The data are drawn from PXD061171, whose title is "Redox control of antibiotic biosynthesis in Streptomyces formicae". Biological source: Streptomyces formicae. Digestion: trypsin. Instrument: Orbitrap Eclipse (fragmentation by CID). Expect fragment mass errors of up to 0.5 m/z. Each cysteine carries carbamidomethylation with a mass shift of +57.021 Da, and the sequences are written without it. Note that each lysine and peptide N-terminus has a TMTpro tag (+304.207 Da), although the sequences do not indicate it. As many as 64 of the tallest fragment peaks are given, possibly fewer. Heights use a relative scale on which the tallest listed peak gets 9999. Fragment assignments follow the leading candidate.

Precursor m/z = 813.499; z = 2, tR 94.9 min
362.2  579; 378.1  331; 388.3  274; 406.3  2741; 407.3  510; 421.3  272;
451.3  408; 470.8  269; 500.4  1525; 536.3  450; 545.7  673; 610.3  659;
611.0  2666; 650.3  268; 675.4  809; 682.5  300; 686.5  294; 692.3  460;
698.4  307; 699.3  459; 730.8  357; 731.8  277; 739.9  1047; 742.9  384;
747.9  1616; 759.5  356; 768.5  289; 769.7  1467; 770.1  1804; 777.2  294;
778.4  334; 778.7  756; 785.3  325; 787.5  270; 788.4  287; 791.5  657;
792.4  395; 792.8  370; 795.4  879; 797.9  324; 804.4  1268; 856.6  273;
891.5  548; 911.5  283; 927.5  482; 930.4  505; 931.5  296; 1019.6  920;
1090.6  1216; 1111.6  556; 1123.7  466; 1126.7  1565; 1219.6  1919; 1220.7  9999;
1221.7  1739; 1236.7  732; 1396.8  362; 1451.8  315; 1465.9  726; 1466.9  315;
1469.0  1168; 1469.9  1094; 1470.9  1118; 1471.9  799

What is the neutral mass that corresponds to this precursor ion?
Take the m/z, subtract 1.00728, multiply what remains by 2, and you get 1624.983 Da.

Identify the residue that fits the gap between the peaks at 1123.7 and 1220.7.
Spacing 97.0 -> proline (P), residue mass 97.1.

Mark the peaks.
500.4  y4
686.5  y6 +AD
856.6  y8 +AV
927.5  y9 +A
1123.7  y11 +PV
1220.7  y12 +P
611.0  y12 2+
406.3  b1 +T
699.3  b4 +PPV
1126.7  b9
1451.8  b12 +VLI
768.5  y7-NH3
804.4  p-H2O 2+
407.3  b1 isotope
1221.7  y12 isotope

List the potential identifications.
TPPVAAVADVLIR (0.99)

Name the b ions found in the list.
b1, b4, b9 and b12.

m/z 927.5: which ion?
Assignment for m/z 927.5: y9, i.e. the last 9 residues (AAVADVLIR), charge 1+.